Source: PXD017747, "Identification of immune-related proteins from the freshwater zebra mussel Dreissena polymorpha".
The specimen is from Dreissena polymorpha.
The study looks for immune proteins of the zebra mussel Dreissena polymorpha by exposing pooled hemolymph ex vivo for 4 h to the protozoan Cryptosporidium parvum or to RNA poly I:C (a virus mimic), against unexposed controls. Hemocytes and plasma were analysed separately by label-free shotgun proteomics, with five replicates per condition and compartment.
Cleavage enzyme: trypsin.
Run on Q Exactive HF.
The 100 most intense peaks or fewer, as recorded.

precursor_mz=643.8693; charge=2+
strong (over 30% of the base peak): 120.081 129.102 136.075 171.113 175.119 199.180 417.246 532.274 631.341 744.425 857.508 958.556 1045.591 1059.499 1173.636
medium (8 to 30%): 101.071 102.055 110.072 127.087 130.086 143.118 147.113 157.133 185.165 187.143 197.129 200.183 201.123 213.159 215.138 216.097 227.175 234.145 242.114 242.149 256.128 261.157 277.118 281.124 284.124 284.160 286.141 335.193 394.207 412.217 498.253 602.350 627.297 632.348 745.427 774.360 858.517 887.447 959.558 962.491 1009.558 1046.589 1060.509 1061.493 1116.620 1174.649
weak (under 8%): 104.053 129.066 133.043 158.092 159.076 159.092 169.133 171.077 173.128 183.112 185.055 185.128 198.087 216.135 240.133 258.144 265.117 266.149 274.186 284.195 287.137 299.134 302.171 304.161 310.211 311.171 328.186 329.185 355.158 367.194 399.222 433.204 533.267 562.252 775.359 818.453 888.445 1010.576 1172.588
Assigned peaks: 101.071 int(GA-CO), 102.055 imm. E, 129.066 int(GA), 143.118 a2, 158.092 y1-NH3, 159.076 int(AS), 171.113 b2, 175.119 y1, 185.165 int(LV-CO), 187.143 int(TL-CO), 197.129 int(TL-H2O), 198.087 int(GAS-H2O), 213.159 int(LV), 215.138 int(TL), 216.097 int(GAS), 242.149 b3, 284.160 int(STL-H2O), 287.137 y2-NH3, 302.171 int(STL), 304.161 y2, 311.171 b4-H2O, 328.186 int(LVD), 412.217 b5-H2O, 417.246 y3, 532.274 y4, 631.341 y5, 632.348 y5+i, 744.425 y6, 745.427 y6+i, 857.508 y7, 858.517 y7+i, 958.556 y8, 959.558 y8+i, 1045.591 y9, 1046.589 y9+i, 1116.620 y10, 1173.636 y11, 1174.649 y11+i
Suggested sequence: LGASTLLVDIER
Certainty: very high
Formula: C56H99N15O19
Precursor error: -0.1 ppm
Matched intensity: 53%
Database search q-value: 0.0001
Species: Dreissena polymorpha
Order not shown by the fragments: none
Likely also present: IIGDIFEYTSK, 2+, precursor 643.34. Ions: 147.113 y1, 227.175 b2, 234.145 y2, 284.195 b3, 335.193 y3, 399.222 b4, 498.253 y4, 627.297 y5, 887.447 y7, 1059.499 y9, 1172.588 y10